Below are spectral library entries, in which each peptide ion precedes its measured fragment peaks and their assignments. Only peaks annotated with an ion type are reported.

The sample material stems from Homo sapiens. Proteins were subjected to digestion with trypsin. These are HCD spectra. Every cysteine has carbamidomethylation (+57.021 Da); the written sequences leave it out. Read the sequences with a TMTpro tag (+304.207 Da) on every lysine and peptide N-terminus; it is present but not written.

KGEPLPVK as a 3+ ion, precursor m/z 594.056
305.215 14 whole tag
451.320 54 y1
462.294 45 b3++
510.820 19 b4++
550.388 11 y2
567.362 31 b5++
647.440 100 y3
857.577 27 y5
923.580 15 b3
1043.641 8 y7
1105.720 9 a5
1133.718 12 b5
Estimated confidence: 99%